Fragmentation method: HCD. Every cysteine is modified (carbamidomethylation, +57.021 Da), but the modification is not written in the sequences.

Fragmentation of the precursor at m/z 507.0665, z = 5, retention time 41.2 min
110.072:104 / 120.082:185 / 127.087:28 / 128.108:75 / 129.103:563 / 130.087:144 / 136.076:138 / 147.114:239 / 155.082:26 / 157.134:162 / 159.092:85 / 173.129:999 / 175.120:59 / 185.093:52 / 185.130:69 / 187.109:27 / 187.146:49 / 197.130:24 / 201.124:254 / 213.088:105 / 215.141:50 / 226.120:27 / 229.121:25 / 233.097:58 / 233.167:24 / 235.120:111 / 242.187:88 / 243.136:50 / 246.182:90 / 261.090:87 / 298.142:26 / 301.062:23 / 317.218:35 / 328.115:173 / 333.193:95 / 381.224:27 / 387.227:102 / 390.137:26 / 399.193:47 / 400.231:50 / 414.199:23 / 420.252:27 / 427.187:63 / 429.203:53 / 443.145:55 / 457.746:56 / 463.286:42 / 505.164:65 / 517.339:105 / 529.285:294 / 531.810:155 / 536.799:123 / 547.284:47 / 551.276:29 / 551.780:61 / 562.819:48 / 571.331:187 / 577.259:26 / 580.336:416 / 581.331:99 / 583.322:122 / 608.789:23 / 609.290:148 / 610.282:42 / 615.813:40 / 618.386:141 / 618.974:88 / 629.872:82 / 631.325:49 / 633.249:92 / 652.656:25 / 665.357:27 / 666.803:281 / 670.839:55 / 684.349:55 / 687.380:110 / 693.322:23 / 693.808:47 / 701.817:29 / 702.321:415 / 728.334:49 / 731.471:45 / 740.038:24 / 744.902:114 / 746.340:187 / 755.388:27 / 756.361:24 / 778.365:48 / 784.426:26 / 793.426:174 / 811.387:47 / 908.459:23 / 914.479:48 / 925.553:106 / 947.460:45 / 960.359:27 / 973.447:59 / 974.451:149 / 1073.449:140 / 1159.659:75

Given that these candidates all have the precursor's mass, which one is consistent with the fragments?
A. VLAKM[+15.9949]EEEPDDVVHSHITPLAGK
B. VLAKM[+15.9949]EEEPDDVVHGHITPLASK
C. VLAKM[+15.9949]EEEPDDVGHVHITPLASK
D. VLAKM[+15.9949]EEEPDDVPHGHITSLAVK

Selected: D, VLAKM[+15.9949]EEEPDDVPHGHITSLAVK. b and y ions matched: 10 for A, 10 for B, 10 for C and 18 for D.

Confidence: very strong, 99%
What each peak is: y1 147.114, y2 246.182, y3 317.218, y5 517.339, y6 618.386, y7 731.471, y9 925.553, y9^2+ 463.286, y10^2+ 531.810, y11 1159.659, y11^2+ 580.336, y11^3+ 387.227, y12^2+ 629.872, y12^3+ 420.252, y13^2+ 687.380, y14^2+ 744.902, y15^2+ 793.426, y15^3+ 529.285, y1-H2O 129.103, y1-NH3 130.087, y11-H2O^2+ 571.331, y15-H2O^2+ 784.426, internal PDD 328.115, internal PDDV 427.187, internal PHGH 429.203, immonium H 110.072